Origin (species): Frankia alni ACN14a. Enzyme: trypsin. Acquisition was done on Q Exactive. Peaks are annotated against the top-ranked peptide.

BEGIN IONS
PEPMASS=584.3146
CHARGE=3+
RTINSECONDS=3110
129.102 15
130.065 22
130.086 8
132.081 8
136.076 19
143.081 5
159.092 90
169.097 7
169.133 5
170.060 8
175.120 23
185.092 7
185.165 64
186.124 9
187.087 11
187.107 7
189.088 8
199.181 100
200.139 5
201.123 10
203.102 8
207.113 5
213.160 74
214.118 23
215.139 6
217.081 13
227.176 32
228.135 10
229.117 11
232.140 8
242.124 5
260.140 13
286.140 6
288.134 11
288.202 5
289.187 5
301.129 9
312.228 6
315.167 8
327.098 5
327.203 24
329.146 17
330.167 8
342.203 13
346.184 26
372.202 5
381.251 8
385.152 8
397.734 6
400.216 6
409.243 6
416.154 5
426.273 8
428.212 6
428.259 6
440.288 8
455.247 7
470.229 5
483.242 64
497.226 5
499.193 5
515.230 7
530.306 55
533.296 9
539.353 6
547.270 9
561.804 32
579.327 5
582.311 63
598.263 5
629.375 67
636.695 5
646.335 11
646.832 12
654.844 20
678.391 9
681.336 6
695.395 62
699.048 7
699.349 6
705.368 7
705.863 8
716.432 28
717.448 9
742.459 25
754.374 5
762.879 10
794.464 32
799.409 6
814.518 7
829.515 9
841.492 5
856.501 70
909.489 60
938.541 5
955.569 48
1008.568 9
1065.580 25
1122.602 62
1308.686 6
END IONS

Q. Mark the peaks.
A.
m/z 175.120: y1 +R
m/z 232.140: y2 +G
m/z 346.184: y3 +N
m/z 483.242: y4 +H
m/z 242.124: y4^2
m/z 582.311: y5 +V
m/z 695.395: y6 +I
m/z 794.464: y7 +V
m/z 397.734: y7^2
m/z 909.489: y8 +D
m/z 455.247: y8^2
m/z 1008.568: y9 +V
m/z 1065.580: y10 +G
m/z 533.296: y10^2
m/z 1122.602: y11 +G
m/z 561.804: y11^2
m/z 1308.686: y12 +W
m/z 654.844: y12^2
m/z 705.368: y13^2 +T
m/z 762.879: y14^2 +D
m/z 227.176: b2 +IL
m/z 342.203: b3 +D
m/z 646.335: y12-NH3^2
m/z 754.374: y14-NH3^2
m/z 199.181: a2
m/z 185.165: int VI-CO
m/z 189.088: int DT-CO
m/z 201.123: int LD-CO
m/z 213.160: int VI
m/z 214.118: int GGV
m/z 217.081: int DT
m/z 229.117: int LD
m/z 260.140: int TW-CO
m/z 288.134: int TW
m/z 301.129: int WGG
m/z 312.228: int VIV
m/z 329.146: int GGVD
m/z 330.167: int LDT
m/z 159.092: W immonium
m/z 646.832: y12-NH3^2 13C
m/z 705.863: y13^2 13C

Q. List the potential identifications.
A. ILDTWGGVDVIVHNGR
Confidence in the match: secure, 99%